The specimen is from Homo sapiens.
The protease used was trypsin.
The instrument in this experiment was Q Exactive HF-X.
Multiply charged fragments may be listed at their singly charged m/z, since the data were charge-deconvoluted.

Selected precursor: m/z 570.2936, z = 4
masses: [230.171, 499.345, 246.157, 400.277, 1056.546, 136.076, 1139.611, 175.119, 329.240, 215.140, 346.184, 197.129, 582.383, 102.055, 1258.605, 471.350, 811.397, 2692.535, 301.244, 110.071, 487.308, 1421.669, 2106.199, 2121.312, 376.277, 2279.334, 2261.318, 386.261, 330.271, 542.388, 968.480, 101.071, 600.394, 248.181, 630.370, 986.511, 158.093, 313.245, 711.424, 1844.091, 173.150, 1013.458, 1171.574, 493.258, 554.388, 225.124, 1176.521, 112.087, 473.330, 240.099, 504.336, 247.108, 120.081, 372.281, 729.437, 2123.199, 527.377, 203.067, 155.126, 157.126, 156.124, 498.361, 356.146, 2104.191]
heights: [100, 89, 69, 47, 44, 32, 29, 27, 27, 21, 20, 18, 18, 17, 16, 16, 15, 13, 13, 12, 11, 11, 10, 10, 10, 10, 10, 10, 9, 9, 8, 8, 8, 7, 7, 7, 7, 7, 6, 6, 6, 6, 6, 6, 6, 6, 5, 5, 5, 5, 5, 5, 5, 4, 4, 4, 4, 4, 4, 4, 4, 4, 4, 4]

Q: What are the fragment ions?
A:
immonium Q 101.071
a1 102.055
immonium R-NH3 112.087
immonium Y 136.076
y1-NH3 158.093
y1 175.119
a2 215.140
b2-H2O 225.124
whole tag 230.171
y2 246.157
internal PEE 356.146
y8^2+ 493.258
b3-H2O 582.383
b3 600.394
y5 630.370
b4-H2O 711.424
b4 729.437
y8-NH3 968.480
y9 1056.546
y10 1171.574
y11 1258.605
y12 1421.669

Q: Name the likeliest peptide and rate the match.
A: ELK[TMT6plex]EQYSDAPEEIRDAR (prob. 0.99)

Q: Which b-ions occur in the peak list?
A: b3 and b4.

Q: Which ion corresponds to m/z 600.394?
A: m/z 600.394 = b3; the first 3 residues (ELK), charge 1+.